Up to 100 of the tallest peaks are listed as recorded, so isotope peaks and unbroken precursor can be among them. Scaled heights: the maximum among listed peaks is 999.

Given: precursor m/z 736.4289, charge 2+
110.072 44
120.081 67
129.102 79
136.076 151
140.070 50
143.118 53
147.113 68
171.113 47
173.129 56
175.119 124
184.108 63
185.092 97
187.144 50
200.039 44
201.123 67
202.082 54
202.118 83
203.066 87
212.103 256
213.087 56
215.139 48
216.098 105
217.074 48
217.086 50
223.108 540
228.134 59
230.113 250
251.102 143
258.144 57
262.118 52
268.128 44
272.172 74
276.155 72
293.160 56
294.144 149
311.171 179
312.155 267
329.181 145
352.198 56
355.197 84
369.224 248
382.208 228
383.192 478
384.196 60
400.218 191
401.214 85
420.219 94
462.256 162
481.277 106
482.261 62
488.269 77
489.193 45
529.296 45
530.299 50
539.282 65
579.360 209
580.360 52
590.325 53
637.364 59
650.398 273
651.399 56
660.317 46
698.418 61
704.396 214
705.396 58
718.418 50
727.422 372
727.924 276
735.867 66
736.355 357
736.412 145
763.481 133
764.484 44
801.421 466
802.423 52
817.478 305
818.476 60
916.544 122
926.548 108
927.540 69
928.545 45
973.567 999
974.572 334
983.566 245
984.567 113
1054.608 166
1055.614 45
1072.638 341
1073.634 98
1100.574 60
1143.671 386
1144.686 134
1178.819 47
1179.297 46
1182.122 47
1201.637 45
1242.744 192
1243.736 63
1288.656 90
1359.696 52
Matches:
#1 QTVAVGVIK(gg)SVEK	high, 99%
Modifications: a diglycine remnant of ubiquitin on K9
Calculated monoisotopic mass: 1470.8406 Da
Matched intensity: 52%
Bond coverage: 10 of 12
Order taken from the database: Q1-T2, S10-V11
Ions assigned: 147.11 y1, 276.16 y2, 462.26 y4, 704.40 y5, 817.48 y6, 916.54 y7, 973.57 y8, 1072.64 y9, 1143.67 y10, 1242.74 y11, 230.11 b2, 329.18 b3, 400.22 b4, 129.10 y1-H2O, 258.14 y2-H2O, 212.10 b2-H2O, 213.09 b2-NH3, 311.17 b3-H2O, 312.16 b3-NH3, 382.21 b4-H2O, 383.19 b4-NH3, 481.28 b5-H2O, 482.26 b5-NH3, 539.28 b6-NH3, 637.36 b7-H2O, 202.12 a2, 727.42 precursor-H2O²⁺, 143.12 internal VA-CO, 171.11 internal VA, 173.13 internal TV-CO, 201.12 internal TV, 228.13 internal AVG, 384.20 b4-NH3 iso1, 705.40 y5 iso1, 727.92 precursor-H2O²⁺ iso1, 818.48 y6 iso1, 974.57 y8 iso1, 1073.63 y9 iso1

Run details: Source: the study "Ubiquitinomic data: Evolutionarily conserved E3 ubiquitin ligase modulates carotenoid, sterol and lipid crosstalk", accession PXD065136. The sample analysed here came from Phaffia rhodozyma. The sample: strain: CBS 6938; genotype: wild type; material: cells; time: 12 h culture; extract: K-ε-GG ubiquitin remnant peptide enrichment. Enzyme: trypsin. Instrument: Q Exactive HF-X; fragmentation: HCD.